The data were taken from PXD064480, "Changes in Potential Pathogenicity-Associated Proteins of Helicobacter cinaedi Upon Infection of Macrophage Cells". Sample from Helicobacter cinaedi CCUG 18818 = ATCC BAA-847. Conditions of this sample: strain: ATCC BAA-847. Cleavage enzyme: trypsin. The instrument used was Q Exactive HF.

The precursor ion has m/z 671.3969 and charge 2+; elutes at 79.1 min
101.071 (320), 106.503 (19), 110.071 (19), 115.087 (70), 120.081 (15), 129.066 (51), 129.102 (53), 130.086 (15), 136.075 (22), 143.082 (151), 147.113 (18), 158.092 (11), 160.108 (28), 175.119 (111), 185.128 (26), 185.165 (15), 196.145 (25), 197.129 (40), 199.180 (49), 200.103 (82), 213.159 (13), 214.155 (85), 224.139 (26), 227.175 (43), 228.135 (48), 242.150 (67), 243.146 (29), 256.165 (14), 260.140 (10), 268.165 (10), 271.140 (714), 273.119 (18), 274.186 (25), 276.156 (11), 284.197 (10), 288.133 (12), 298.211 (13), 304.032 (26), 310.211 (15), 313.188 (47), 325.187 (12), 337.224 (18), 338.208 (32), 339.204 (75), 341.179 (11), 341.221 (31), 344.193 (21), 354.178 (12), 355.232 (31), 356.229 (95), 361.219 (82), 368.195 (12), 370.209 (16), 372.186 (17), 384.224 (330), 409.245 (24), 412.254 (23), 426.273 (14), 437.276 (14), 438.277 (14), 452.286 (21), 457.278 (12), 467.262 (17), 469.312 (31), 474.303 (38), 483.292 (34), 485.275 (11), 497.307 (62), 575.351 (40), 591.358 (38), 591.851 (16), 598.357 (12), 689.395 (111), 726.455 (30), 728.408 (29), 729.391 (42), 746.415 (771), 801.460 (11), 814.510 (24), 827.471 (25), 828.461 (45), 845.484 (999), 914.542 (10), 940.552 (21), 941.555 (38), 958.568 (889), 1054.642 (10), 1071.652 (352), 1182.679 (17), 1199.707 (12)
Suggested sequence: AAQIIVGNTISVR (0.99)
Formula: C58H104N18O18
Monoisotopic mass: 1340.7776 Da
Precursor mass error: +1.2 ppm
Taxon: Helicobacter cinaedi
Measured neutral mass: 1340.779 Da
Ion assignments: 101.071 -> imm Q | 115.087 -> a(2) | 143.082 -> b(2) | 158.092 -> y(1)-NH3 | 175.119 -> y(1) | 185.165 -> internal-IV-CO | 199.180 -> internal-II-CO | 200.103 -> internal-AQ | 213.159 -> internal-IV | 214.155 -> internal-QI-CO | 227.175 -> internal-II | 242.150 -> internal-QI | 243.146 -> a(3) | 271.140 -> b(3) | 273.119 -> internal-GNT | 274.186 -> y(2) | 313.188 -> internal-AQI | 344.193 -> y(3)-NH3 | 355.232 -> internal-QII | 356.229 -> a(4) | 361.219 -> y(3) | 372.186 -> internal-VGNT | 384.224 -> b(4) | 426.273 -> internal-AQII | 457.278 -> y(4)-NH3 | 469.312 -> a(5) | 474.303 -> y(4) | 497.307 -> b(5) | 575.351 -> y(5) | 591.358 -> y(11)-H2O++ | 591.851 -> y(11)-NH3++ | 689.395 -> y(6) | 728.408 -> y(7)-H2O | 729.391 -> y(7)-NH3 | 746.415 -> y(7) | 827.471 -> y(8)-H2O | 828.461 -> y(8)-NH3 | 845.484 -> y(8) | 940.552 -> y(9)-H2O | 958.568 -> y(9) | 1071.652 -> y(10) | 1182.679 -> y(11)-NH3 | 1199.707 -> y(11)